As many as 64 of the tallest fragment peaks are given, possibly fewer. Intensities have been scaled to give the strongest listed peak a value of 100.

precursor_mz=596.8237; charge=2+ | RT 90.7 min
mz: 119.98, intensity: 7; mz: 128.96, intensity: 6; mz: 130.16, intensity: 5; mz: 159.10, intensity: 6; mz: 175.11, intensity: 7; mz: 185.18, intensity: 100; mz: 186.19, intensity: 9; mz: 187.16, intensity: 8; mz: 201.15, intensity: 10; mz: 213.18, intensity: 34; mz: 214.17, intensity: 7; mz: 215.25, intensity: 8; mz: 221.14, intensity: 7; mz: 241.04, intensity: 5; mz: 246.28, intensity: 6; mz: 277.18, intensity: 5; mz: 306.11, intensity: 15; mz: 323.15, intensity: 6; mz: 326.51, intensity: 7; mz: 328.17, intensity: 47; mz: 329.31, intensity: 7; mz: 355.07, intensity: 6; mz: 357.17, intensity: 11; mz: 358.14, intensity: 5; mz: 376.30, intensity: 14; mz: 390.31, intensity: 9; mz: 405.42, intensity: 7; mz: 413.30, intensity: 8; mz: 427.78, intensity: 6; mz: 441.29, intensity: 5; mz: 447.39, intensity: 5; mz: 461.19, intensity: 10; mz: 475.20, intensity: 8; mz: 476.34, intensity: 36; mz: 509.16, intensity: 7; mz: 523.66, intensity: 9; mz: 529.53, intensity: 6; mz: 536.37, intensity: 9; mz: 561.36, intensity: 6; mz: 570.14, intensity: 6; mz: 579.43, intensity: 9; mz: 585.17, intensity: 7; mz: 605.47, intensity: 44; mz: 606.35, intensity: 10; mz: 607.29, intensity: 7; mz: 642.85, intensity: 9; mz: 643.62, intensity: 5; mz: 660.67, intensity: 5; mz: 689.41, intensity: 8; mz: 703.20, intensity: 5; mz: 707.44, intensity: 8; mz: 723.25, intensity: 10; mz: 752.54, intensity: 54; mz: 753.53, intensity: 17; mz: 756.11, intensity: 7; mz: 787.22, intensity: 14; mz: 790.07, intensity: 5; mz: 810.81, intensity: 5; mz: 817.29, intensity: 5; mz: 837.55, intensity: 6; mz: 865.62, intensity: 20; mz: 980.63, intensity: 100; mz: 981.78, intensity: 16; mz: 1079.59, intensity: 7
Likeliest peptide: IVDLFEAVMR
Match confidence: 99%
Mass error: +0.6 ppm
Matched intensity: 61%
Taxon: Methylorubrum extorquens
Precursor neutral mass: 1191.633 Da
Annotated peaks: {"185.18": "a_2", "980.63": "y_8", "752.54": "y_6", "328.17": "b_3", "605.47": "y_5", "476.34": "y_4", "213.18": "b_2", "865.62": "y_7", "753.53": "y_6 isotope", "981.78": "y_8 isotope", "306.11": "y_2", "606.35": "y_5 isotope", "413.30": "a_4", "1079.59": "y_9", "405.42": "y_3", "175.11": "y_1", "441.29": "b_4"}

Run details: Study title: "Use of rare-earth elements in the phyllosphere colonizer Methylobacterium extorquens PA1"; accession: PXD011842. The sample was sourced from Methylorubrum extorquens PA1. Experimental condition: strain: PA1; material: bacterial cells. The enzyme used for digestion was trypsin. For these measurements the instrument was Orbitrap Fusion and fragmentation was done by HCD. Expect fragment mass errors of up to 0.5 m/z.